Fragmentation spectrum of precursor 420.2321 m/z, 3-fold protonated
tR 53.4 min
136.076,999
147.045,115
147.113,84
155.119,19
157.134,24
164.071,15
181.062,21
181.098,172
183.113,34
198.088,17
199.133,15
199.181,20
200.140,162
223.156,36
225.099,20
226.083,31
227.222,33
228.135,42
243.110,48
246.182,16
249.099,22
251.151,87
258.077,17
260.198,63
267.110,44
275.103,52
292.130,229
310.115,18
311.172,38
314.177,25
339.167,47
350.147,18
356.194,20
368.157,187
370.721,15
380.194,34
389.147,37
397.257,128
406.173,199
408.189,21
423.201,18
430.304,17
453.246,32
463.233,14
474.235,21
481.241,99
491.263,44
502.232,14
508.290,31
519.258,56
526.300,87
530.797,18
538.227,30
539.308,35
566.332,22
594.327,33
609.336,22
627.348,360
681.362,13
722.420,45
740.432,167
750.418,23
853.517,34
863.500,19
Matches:
#1 YQNLLTEHLK - 0.99
Modifications: none
Formula: C57H91N15O17
Precursor mass error: +2.2 ppm
Bond coverage: 8 of 9
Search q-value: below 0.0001
Assigned peaks:
* 136.076 = Y immonium
* 627.348 = y5
* 292.130 = b2
* 406.173 = b3
* 368.157 = int TEH
* 740.432 = y6
* 200.140 = int NL-28
* 397.257 = y3
* 481.241 = int LTEH
* 251.151 = int HL
* 526.300 = y4
* 147.113 = y1
* 260.198 = y2
* 519.258 = b4
* 275.103 = b2-17
* 243.110 = int QN
* 722.420 = y6-18
* 491.263 = a4
* 267.110 = int EH
* 228.135 = int NL
* 389.147 = b3-17
* 223.156 = int HL-28
* 539.308 = y9-18(2+)
* 380.194 = int EHL
* 853.517 = y7
* 508.290 = y4-18
* 314.177 = y5(2+)
* 249.099 = int EH-18
* 609.336 = y5-18
* 356.194 = int QNL
* 350.147 = int TEH-18
* 370.721 = y6(2+)
* 199.133 = y3(2+)
* 502.232 = b4-17
Further peaks fit a co-eluting peptide: HGDIDYEAIVK (3+), giving y2 246.182, b3 310.115, b4 423.201, y4 430.304, b5 538.227

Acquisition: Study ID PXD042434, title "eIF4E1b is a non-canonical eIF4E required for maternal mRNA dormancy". The specimen is from Danio rerio. Proteolytic enzyme: trypsin. Fragmentation method: HCD.